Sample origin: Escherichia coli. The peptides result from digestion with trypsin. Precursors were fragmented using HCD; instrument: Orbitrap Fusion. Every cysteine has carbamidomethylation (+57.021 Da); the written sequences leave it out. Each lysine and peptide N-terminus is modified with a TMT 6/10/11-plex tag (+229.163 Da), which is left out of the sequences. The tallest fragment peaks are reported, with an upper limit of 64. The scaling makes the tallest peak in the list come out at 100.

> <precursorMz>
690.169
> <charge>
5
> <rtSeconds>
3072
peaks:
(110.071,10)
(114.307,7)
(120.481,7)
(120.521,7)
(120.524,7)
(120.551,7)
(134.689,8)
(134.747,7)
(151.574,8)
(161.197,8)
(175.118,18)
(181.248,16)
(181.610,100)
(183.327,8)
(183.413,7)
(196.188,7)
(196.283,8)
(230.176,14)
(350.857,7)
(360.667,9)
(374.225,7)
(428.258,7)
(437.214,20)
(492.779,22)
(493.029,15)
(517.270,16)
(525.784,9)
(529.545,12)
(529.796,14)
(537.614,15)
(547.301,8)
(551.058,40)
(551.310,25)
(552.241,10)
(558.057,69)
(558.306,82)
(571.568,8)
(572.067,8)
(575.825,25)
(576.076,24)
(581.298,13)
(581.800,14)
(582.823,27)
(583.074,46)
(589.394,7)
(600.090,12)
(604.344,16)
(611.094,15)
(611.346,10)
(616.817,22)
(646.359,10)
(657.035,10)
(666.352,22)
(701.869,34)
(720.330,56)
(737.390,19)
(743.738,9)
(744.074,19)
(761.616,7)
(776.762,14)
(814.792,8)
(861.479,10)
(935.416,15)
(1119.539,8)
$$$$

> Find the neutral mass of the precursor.
3445.809 Da = 5 × (m/z − 1.00728).

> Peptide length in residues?
Residue count: 27.

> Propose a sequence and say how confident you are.
ERGEGFQQAVAAHKFNVLASQPADFDR, probability 0.99

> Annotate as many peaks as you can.
110.07: immonium H; 175.12: y(1); 360.67: y(6)++; 437.21: y(3); 517.27: b(7)++; 537.61: b(13)+++; 552.24: y(4); 581.30: b(8)++; 581.80: b(8)++ iso1; 616.82: b(9)++; 666.35: b(10)++; 701.87: b(11)++; 720.33: y(6); 737.39: b(12)++; 743.74: b(16)+++; 744.07: b(16)+++ iso1; 776.76: b(17)+++; 935.42: y(8); 1119.54: y(10)

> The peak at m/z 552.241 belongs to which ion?
At m/z 552.241: y(4), corresponding to the last 4 residues (DFDR), charge 1+.

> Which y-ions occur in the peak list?
y1, y3, y4, y6, y8 and y10.